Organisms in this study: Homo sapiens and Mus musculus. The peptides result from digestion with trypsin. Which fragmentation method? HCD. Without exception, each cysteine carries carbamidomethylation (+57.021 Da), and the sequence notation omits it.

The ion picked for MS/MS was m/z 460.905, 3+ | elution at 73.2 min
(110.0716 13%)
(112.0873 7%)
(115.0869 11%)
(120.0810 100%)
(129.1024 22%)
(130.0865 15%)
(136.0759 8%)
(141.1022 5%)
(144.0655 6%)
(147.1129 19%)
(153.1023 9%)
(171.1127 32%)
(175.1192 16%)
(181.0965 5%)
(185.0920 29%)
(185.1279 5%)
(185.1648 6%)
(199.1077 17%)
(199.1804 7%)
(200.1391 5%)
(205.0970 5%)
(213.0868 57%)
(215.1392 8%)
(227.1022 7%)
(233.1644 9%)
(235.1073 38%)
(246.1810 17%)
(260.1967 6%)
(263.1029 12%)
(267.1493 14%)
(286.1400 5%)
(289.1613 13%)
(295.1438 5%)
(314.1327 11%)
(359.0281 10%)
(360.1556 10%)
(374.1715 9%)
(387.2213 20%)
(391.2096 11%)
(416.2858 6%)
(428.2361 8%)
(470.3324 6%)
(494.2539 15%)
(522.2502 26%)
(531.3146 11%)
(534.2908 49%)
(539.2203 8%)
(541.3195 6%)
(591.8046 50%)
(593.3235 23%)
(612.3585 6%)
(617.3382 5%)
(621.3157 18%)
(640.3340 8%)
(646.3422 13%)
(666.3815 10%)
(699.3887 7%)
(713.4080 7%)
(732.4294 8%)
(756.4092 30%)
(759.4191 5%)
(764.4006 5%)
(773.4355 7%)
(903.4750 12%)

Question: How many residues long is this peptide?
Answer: The peptide has 13 residues.

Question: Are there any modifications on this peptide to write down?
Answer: The answer is no.

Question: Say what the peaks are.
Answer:
y(1) +R 175.1192
y(3) +GG 289.1613
y(8) 773.4355
y(8)^2 387.2213
y(10)^2 +FF 534.2908
y(11)^2 +D 591.8046
y(12)^2 +P 640.3340
b(2) +TP 199.1077
b(3) +D 314.1327
y(4)-NH3 428.2361
y(5)-NH3 541.3195
y(6)-NH3 612.3585
y(7)-NH3 699.3887
y(8)-NH3 756.4092
y(9)-NH3 903.4750
b(2)-H2O 181.0965
a(2) 171.1127
a(3) 286.1400
PD-CO internal 185.0920
AL internal 185.1279
FG internal 205.0970
PD internal 213.0868
DF-CO internal 235.1073
DF internal 263.1029
FF-CO internal 267.1493
FF internal 295.1438
PDF internal 360.1556
imm(R-NH3) 112.0873
imm(F) 120.0810

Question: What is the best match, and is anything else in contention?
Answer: TPDFFGSALRGGR 99%

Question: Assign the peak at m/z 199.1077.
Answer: That's b(2) at m/z 199.1077, in other words the first 2 residues (TP), charge 1+.

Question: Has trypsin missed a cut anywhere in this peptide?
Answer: 1 missed: after R10.